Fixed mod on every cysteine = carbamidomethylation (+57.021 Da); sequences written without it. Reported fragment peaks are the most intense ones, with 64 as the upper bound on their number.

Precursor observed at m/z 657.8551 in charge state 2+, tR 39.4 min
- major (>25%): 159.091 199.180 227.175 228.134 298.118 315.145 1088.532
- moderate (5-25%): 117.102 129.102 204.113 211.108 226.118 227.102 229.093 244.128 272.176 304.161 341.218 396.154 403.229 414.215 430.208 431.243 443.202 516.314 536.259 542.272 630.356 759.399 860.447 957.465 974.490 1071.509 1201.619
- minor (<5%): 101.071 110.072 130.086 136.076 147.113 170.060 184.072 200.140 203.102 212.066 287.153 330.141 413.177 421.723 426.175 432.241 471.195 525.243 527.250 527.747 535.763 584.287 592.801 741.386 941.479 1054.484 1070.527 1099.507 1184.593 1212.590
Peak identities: 199.180 [a2], 200.140 [int IN-CO], 227.175 [b2], 228.134 [int IN], 229.093 [int NN], 304.161 [y2], 330.141 [int NNT], 341.218 [b3], 403.229 [y3], 421.723 [y7-H2O(2+)], 516.314 [y4], 535.763 [y9-H2O(2+)], 536.259 [y9-NH3(2+)], 592.801 [y10-NH3(2+)], 630.356 [y5], 741.386 [y6-H2O], 759.399 [y6], 860.447 [y7], 957.465 [y8-NH3], 974.490 [y8], 1070.527 [y9-H2O], 1071.509 [y9-NH3], 1088.532 [y9], 1184.593 [y10-NH3], 1201.619 [y10]
Rank 1: IINNTENLVRE [0.99]
Mods: none; Molecular formula: C55H95N17O20; Cleavages seen: 9 of 10; From protein: Phosphoserine aminotransferase (PSAT1, Q9Y617); Species: Homo sapiens

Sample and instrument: Organism of origin: Homo sapiens. Conditions of this sample: method: Q Exactive, LC-MS/MS. MS/MS fragmentation: HCD.